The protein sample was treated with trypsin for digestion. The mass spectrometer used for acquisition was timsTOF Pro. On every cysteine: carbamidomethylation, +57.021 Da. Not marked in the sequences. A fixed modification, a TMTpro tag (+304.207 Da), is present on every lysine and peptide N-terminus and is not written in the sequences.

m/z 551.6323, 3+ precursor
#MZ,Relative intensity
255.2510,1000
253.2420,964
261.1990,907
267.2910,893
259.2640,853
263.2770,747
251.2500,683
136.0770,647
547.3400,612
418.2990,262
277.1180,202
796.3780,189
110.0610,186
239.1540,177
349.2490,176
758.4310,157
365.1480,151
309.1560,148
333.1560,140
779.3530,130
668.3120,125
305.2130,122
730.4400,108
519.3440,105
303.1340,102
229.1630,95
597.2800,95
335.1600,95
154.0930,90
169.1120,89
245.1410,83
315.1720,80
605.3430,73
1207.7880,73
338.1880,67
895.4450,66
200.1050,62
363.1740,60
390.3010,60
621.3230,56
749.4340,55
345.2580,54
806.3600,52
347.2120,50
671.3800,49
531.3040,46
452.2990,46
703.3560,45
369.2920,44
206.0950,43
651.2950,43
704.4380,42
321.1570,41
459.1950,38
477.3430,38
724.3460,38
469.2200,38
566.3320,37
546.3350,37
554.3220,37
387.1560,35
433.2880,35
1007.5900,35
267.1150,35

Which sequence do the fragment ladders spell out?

With m/z 551.6323 and charge 3+, the precursor has a neutral mass of 1651.875 Da.

The y series goes from the C-terminus, and its starting value is water plus a proton (19.018):
y2 338.1880: +319.1702 = a gap consistent with R + Y
y3 469.2200: +131.0320 = M
y4 597.2800: +128.0600 = Q
y5 668.3120: +71.0320 = A
y6 796.3780: +128.0660 = Q
y7 895.4450: +99.0670 = V
What remains between the final y ion and the whole peptide (MH+)? 757.44 = an unassigned stretch

The b ions, taken from the N-terminus, build up from a proton (1.007):
b1 418.2990: +417.2917 = L/I with the terminal +304.21
b2 547.3400: +129.0410 = E
b4 758.4310: +211.0910 = a gap consistent with N + P

From these steps alone: LE[211.0910 Da]VQAQM[319.1702 Da]. Any L could be I.

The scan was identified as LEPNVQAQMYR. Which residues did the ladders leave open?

PN weighs 211.096, for the gap of 211.0910.
YR weighs 319.164, for the gap of 319.1702.
Whole peptide: calculated 1651.868 Da, measured 1651.875.

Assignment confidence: confident
Assigned peaks: imm. Y 136.0770 | tag ion 305.2130 | y2-NH3 321.1570 | y2 338.1880 | a1 390.3010 | b1 418.2990 | y3 469.2200 | a2 519.3440 | b2 547.3400 | y4 597.2800 | y5-NH3 651.2950 | y5 668.3120 | a4 730.4400 | b4 758.4310 | y6-NH3 779.3530 | y6 796.3780 | y7 895.4450